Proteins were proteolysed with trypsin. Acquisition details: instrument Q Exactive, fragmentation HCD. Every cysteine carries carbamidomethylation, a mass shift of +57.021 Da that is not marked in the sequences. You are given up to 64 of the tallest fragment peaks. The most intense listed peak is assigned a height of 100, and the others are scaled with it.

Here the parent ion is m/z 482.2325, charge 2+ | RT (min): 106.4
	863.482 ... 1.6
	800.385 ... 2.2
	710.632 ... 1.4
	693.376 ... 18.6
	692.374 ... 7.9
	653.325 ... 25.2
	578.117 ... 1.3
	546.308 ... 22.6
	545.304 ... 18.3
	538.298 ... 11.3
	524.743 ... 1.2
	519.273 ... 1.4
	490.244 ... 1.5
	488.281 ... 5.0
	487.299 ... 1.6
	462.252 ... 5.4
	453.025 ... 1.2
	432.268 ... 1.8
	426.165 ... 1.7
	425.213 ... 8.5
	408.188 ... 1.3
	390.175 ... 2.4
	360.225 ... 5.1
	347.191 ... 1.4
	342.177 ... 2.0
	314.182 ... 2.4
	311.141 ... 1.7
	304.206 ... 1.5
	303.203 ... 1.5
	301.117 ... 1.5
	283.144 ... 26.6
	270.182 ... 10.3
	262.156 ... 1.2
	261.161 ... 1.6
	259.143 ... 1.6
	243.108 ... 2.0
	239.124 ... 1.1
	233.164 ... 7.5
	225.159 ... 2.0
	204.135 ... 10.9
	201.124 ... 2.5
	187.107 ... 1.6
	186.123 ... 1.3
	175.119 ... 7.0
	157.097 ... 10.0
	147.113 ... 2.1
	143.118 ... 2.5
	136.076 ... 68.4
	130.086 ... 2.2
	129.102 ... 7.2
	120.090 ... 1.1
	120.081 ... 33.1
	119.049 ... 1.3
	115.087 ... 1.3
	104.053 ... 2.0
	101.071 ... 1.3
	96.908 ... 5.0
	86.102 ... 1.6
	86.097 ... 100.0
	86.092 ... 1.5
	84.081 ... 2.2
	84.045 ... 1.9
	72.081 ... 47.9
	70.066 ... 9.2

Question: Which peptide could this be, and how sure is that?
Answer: YFDIYSR (99%)

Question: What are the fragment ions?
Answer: immonium L/I = 86.097 | immonium F = 120.081 | immonium Y = 136.076 | y(1) = 175.119 | a(2) = 283.144 | b(2) = 311.141 | y(3)-NH3 = 408.188 | y(3) = 425.213 | b(3) = 426.165 | y(4) = 538.298 | y(5) = 653.325 | y(6) = 800.385
Likely co-fragmented peptide: VGLFGGAGVGK [z=2] - y(1) = 147.113 | b(2) = 157.097 | y(2) = 204.135 | b(3) = 270.182 | y(3) = 303.203 | y(4) = 360.225 | y(6) = 488.281 | y(7) = 545.304 | y(8) = 692.374